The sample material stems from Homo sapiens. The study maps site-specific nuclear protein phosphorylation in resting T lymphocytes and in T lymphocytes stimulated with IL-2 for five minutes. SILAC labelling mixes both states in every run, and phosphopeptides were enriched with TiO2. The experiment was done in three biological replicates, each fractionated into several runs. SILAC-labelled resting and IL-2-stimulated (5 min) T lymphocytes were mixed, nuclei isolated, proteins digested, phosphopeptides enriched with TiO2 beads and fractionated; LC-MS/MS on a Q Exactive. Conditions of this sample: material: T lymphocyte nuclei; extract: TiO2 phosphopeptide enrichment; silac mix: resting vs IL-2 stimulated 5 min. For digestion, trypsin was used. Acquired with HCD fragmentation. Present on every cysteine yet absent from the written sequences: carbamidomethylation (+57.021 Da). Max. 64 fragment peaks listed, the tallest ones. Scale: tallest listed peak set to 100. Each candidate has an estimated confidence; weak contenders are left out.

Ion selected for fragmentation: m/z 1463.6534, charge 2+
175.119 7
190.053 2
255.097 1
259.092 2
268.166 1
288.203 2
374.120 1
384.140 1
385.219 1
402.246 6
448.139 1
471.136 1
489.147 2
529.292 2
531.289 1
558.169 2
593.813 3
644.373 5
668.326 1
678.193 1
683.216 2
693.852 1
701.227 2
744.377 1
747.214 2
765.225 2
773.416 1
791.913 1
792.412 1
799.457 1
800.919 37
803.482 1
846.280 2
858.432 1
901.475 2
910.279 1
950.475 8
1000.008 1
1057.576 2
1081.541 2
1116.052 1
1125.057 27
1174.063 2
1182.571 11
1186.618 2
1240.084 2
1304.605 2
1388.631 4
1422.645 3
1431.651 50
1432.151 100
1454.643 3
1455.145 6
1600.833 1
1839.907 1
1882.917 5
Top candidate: (ac)-M(ox)EEDDSYVPSDLTAEERQELENIR (confidence 99%)
Mods: acetylation on the N-terminus and oxidation on M1
Calculated mass: 2925.2822 Da
Error: +3.4 ppm
Intensity explained: 92%
Bond coverage: 20 of 23
Protein: Cytohesin-1 (CYTH1, Q15438)
Species: Homo sapiens
Observed mass: 2925.292 Da
Fragment assignments: y1 175.12, b1 190.05, b2-CH4SO 255.10, int EE 259.09, y2 288.20, int EED 374.12, b3-CH4SO 384.14, y3-NH3 385.22, y3 402.25, b3 448.14, int EEDD 489.15, y4 531.29, y5 644.37, b5 678.19, b6-CH4SO 701.23, y12++ 744.38, b6-H2O 747.21, b6 765.23, y6 773.42, y13-H2O++ 791.91, y13-NH3++ 792.41, y13++ 800.92, y14++ 858.43, y7 901.48, b7-H2O 910.28, y16++ 950.48, y17++ 1000.01, y8 1057.58, y18++ 1081.54, y19-H2O++ 1116.05, y19++ 1125.06, y20-NH3++ 1174.06, y20++ 1182.57, y9 1186.62, y21++ 1240.08, y22++ 1304.61, prec-CH4SO++ 1431.65, prec-CH4SO++ M+1 1432.15, prec-H2O++ 1454.64, prec-NH3++ 1455.15, y13 1600.83, y16-NH3 1882.92